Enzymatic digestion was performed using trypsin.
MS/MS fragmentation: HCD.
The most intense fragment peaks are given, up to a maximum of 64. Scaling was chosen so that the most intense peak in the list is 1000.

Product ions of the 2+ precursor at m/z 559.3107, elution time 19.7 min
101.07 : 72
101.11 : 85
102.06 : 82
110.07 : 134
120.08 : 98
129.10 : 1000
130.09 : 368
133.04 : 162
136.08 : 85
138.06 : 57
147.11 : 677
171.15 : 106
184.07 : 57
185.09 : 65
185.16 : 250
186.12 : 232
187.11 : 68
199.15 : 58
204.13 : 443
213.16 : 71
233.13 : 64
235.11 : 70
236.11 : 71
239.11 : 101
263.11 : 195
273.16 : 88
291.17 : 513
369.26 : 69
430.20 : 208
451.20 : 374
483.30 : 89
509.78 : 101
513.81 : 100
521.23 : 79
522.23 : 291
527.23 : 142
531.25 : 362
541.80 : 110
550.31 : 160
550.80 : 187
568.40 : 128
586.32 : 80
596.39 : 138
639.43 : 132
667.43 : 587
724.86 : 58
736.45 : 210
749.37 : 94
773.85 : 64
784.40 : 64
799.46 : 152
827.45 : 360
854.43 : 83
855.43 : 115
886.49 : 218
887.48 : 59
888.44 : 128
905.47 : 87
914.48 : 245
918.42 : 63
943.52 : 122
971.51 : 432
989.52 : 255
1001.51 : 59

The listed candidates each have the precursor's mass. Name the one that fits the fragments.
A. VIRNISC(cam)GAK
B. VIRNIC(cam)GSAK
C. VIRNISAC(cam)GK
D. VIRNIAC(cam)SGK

Option: D; peptide: VIRNIAC(cam)SGK.

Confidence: 0.99
Ions assigned: 147.11 is y1, 204.13 is y2, 291.17 is y3, 451.20 is y4, 522.23 is y5, 749.37 is y7, 905.47 is y8, 509.78 is y9++, 213.16 is b2, 369.26 is b3, 483.30 is b4, 596.39 is b5, 667.43 is b6, 827.45 is b7, 914.48 is b8, 971.51 is b9, 129.10 is y1-H2O, 130.09 is y1-NH3, 186.12 is y2-H2O, 187.11 is y2-NH3, 273.16 is y3-H2O, 888.44 is y8-NH3, 1001.51 is y9-NH3, 185.16 is a2, 568.40 is a5, 639.43 is a6, 799.46 is a7, 886.49 is a8, 943.52 is a9, 550.31 is parent-H2O++, 550.80 is parent-NH3++, 101.11 is imm. K, 133.04 is imm. C(cam)